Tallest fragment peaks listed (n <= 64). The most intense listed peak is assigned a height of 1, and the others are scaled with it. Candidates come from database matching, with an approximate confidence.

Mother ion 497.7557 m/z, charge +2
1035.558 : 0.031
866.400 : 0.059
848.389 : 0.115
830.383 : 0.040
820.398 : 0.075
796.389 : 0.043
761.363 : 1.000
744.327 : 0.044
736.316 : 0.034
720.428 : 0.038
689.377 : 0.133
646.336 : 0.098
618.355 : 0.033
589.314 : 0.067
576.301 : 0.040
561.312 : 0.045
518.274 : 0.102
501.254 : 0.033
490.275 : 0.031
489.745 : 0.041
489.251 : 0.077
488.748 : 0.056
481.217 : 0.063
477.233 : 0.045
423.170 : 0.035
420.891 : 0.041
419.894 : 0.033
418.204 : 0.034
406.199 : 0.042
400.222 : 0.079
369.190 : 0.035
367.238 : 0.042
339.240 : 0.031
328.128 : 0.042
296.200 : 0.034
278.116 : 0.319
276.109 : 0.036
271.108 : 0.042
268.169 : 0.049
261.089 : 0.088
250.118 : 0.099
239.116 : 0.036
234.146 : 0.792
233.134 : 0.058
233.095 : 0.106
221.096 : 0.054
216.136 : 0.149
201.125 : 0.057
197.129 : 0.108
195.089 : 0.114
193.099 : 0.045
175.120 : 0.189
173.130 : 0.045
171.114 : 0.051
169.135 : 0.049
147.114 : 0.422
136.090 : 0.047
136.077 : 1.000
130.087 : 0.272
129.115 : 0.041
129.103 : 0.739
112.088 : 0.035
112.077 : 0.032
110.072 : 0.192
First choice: (+42.01)-RGYVAGDSK (85%) / something unlisted (15%)
Modifications: acetylation on the N-terminus
Elemental formula: C42H67N13O15
Mass error: +8.9 ppm
Explained intensity: 68%
Bonds covered: 7 of 8
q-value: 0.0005
Precursor neutral mass: 993.497 Da
Fragment annotation: 112.09 R-NH3 immonium, 129.10 y1-H2O+, 129.12 R immonium, 130.09 y1-NH3+, 136.08 Y immonium, 147.11 y1+, 171.11 int. VA, 193.10 int. GY-CO, 195.09 y4-NH3++, 216.14 y2-H2O+, 221.10 int. GY, 234.15 y2+, 239.12 b2-NH3+, 406.20 y4+, 477.23 y5+, 488.75 precursor-H2O++, 501.25 b4-NH3+, 518.27 b4+, 576.30 y6+, 589.31 b5+, 646.34 b6+, 761.36 b7+, 796.39 y8+, 820.40 a8+, 830.38 b8-H2O+, 848.39 b8+

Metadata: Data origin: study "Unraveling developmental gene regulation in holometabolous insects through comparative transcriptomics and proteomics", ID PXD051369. Source organism: Bombyx mori. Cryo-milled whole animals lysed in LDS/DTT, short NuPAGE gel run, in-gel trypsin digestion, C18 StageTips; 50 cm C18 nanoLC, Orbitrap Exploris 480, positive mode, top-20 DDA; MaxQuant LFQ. Sample conditions: material: whole animal; time: egg, freshly laid (white); stage: egg. The sample was digested using trypsin. Peptides were fragmented with HCD and the spectra were recorded on Orbitrap Exploris 480.